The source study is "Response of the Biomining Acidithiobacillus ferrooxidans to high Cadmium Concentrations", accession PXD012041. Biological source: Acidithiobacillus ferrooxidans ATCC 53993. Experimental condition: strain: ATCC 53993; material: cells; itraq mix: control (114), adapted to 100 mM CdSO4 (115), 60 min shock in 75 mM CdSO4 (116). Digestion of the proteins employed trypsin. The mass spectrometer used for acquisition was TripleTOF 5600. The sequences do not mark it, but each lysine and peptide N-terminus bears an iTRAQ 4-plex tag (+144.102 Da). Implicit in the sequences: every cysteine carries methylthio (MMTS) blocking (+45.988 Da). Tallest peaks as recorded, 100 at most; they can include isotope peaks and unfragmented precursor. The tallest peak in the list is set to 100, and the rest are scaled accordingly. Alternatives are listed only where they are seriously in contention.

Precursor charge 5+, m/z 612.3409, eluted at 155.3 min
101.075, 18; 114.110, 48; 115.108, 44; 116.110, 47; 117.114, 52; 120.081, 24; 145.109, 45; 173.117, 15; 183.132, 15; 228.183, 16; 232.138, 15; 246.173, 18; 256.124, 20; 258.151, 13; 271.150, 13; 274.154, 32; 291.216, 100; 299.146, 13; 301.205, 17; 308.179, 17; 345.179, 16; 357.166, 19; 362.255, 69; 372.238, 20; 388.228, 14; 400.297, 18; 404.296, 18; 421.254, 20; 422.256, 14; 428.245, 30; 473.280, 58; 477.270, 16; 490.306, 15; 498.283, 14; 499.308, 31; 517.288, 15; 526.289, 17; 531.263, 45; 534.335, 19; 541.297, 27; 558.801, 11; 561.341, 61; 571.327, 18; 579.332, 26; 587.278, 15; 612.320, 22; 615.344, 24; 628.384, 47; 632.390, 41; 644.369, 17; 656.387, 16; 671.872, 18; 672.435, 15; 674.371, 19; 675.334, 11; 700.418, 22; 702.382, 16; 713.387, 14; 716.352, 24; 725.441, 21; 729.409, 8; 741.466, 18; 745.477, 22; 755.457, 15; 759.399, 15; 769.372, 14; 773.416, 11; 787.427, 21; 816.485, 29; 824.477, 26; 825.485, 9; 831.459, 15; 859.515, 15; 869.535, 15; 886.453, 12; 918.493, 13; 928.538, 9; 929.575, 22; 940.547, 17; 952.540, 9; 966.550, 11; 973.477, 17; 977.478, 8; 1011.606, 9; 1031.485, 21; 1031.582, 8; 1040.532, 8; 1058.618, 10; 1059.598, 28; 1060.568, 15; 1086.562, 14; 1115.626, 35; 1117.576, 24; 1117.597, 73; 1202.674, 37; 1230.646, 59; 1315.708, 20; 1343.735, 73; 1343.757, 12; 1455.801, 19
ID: EAANGKAEGILIATGSEVELALAAQAK (very strong)
PTMs: only the fixed ones
Theoretical neutral mass: 3056.7083 Da
From protein: Transketolase (tkt-2, B7JBD0)
Position in protein: 545-571
Measured neutral mass: 3056.668 Da
Order not fixed by the main ion series: A2-G5, K6-G9, I12-V18, L20-A21
Interpreted peaks: 291.22: y1, 362.26: y2, 490.31: y3, 561.34: y4, 632.39: y5, 745.48: y6, 929.58: y8, 1058.62: y9, 824.48: y22+++, 274.15: b1, 558.80: b9++, 615.34: b10++, 671.87: b11++, 173.12: y2-NH3++, 473.28: y3-NH3, 308.18: y5-NH3++, 388.23: a3, 145.11: whole tag, 114.11: reporter ion, 115.11: reporter ion, 116.11: reporter ion, 117.11: reporter ion